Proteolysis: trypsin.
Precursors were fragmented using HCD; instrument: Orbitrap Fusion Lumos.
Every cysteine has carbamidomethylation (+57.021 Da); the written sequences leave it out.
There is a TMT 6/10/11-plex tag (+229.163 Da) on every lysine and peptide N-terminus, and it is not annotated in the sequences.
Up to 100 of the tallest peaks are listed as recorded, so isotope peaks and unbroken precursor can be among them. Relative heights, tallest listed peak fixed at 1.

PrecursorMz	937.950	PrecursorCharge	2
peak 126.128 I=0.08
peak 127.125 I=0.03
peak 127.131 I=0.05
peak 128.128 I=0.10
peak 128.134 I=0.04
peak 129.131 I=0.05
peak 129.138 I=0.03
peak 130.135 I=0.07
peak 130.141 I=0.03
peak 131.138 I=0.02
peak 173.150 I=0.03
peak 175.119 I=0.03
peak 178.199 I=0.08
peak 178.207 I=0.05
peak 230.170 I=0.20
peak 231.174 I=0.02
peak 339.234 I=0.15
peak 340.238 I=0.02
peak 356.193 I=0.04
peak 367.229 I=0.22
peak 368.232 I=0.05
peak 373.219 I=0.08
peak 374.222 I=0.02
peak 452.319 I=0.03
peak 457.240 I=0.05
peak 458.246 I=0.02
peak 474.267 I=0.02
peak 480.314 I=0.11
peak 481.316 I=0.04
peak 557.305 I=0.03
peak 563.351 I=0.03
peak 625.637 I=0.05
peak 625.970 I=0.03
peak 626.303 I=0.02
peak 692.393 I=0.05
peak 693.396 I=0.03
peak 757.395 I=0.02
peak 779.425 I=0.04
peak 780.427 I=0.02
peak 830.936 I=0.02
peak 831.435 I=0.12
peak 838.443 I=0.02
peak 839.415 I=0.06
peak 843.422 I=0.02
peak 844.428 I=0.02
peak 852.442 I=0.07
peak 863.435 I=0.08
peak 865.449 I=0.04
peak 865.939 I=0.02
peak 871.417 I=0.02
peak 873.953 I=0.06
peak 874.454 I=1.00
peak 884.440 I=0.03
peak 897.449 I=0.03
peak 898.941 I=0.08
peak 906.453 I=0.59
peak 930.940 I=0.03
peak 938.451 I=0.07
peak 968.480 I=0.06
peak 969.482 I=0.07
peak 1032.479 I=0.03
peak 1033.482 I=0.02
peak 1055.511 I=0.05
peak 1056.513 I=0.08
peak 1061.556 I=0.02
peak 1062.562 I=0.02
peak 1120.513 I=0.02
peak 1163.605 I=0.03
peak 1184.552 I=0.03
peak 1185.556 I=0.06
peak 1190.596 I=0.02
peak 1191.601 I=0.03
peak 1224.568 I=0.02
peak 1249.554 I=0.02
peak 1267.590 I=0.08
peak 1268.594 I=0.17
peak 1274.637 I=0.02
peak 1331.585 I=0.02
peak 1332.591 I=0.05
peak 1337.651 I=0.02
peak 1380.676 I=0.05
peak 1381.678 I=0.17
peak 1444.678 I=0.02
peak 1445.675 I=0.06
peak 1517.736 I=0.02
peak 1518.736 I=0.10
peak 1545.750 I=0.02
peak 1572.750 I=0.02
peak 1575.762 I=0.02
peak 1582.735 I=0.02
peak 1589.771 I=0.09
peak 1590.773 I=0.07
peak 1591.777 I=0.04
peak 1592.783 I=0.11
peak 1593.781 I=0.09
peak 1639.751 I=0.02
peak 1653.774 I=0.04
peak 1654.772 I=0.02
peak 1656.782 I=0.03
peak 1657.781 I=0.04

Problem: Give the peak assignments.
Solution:
* 175.12 = y1 +R
* 373.22 = y3 +PT
* 474.27 = y4 +T
* 1032.48 = y9
* 367.23 = b1 +H
* 480.31 = b2 +L
* 843.42 = b5 +M(+15.99)ES
* 356.19 = y3-NH3
* 457.24 = y4-NH3
* 557.31 = y5-CH4SO
* 968.48 = y9-CH4SO
* 1055.51 = y10-CH4SO
* 1184.55 = y11-CH4SO
* 1331.59 = y12-CH4SO
* 1444.68 = y13-CH4SO
* 563.35 = b3-CH4SO
* 692.39 = b4-CH4SO
* 779.43 = b5-CH4SO
* 1061.56 = b8-CH4SO
* 1190.60 = b9-CH4SO
* 339.23 = a1
* 452.32 = a2
* 230.17 = cleaved tag
* 126.13 = tag reporter
* 127.13 = tag reporter
* 127.13 = tag reporter
* 128.13 = tag reporter
* 128.13 = tag reporter
* 129.13 = tag reporter
* 129.14 = tag reporter
* 130.14 = tag reporter
* 130.14 = tag reporter
* 131.14 = tag reporter
* 231.17 = cleaved tag isotope
* 340.24 = a1 isotope
* 368.23 = b1 isotope
* 374.22 = y3 isotope
* 458.25 = y4-NH3 isotope
* 481.32 = b2 isotope
* 693.40 = b4-CH4SO isotope
* 780.43 = b5-CH4SO isotope
* 844.43 = b5 isotope
* 1033.48 = y9 isotope
* 1062.56 = b8-CH4SO isotope

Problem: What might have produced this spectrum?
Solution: HLM(+15.99)ESPANEM(+15.99)TPTR (0.99)

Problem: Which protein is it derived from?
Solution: Cytosol aminopeptidase (Lap3, Q9CPY7), residues 201 to 214.

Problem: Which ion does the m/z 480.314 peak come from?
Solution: m/z: 480.314 | Ion: b2 | Description: the first 2 residues (HL), charge 1+

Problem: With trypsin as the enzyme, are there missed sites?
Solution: None present.